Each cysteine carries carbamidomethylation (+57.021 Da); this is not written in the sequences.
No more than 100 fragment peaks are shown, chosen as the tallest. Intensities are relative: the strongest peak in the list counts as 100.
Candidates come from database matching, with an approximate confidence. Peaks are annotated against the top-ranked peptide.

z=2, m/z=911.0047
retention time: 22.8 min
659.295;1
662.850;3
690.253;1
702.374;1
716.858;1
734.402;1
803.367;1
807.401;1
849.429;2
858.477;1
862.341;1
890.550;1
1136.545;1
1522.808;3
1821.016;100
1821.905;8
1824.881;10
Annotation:
1522.808  y13
Best candidate: VAKPKPESPINENEIR
Certainty: 60%
Neutral mass: 1819.995 Da

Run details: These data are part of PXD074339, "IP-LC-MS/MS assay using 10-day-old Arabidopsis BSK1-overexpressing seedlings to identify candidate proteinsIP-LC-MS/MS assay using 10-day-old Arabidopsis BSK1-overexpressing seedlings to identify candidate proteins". Organism of origin: Arabidopsis thaliana. Recorded for this sample: material: seedlings; time: 10 days; extract: anti-GFP immunoprecipitation. Protein digestion was performed with trypsin. How were the spectra acquired? On timsTOF Pro, using CID.